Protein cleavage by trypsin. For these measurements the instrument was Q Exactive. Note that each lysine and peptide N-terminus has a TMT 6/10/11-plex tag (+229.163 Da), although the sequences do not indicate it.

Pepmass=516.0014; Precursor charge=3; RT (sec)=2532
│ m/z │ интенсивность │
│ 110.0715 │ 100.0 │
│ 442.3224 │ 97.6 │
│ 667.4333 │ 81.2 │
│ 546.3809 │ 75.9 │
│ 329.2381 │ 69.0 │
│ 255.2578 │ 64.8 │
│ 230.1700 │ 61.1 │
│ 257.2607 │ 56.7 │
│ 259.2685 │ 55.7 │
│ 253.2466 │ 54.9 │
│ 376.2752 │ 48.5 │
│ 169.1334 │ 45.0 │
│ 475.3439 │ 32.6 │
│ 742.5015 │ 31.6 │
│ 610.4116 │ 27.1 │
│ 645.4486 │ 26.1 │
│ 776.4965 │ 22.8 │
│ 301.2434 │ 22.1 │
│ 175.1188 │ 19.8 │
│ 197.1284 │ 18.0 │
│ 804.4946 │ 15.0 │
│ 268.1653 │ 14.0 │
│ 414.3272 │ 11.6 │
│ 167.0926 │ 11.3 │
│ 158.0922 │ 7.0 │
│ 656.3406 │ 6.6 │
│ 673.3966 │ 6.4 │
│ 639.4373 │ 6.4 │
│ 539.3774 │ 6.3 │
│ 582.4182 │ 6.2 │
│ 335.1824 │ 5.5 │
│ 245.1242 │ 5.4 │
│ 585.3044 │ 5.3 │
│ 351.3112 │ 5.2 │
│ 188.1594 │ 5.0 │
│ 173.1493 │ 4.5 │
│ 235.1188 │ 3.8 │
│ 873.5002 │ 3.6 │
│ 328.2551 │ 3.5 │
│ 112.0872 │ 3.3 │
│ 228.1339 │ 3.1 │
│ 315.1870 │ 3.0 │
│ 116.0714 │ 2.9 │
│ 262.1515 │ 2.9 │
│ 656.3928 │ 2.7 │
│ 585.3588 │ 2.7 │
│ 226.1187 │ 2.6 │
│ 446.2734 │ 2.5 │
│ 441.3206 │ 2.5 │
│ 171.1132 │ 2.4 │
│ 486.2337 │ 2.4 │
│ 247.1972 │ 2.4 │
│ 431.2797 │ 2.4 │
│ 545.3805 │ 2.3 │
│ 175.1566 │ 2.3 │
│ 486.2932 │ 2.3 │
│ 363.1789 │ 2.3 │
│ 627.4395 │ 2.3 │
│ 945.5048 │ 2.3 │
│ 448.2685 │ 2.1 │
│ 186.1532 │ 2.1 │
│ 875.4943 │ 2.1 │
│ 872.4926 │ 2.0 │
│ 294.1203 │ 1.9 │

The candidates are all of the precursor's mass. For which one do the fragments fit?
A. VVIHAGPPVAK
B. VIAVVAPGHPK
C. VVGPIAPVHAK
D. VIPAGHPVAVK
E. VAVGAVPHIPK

D, VIPAGHPVAVK. Ion types: b and y; matched: 3 for A, 3 for B, 2 for C, 11 for D and 2 for E.

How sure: 99%
Ion assignments:
| m/z | ion |
|---|---|
| 110.0715 | immonium H |
| 442.3224 | b2 |
| 667.4333 | b5 |
| 546.3809 | y3 |
| 329.2381 | b1 |
| 230.1700 | cleaved tag |
| 376.2752 | y1 |
| 169.1334 | internal PV-CO |
| 475.3439 | y2 |
| 742.5015 | y5 |
| 610.4116 | b4 |
| 645.4486 | y4 |
| 776.4965 | a6 |
| 301.2434 | a1 |
| 197.1284 | internal PV |
| 804.4946 | b6 |
| 268.1653 | internal PVA |
| 414.3272 | a2 |
| 639.4373 | a5 |
| 539.3774 | b3 |
| 582.4182 | a4 |
| 235.1188 | internal HP |
| 226.1187 | internal PAG |
| 171.1132 | internal VA |
| 363.1789 | internal PAGH |
| 627.4395 | y4-H2O |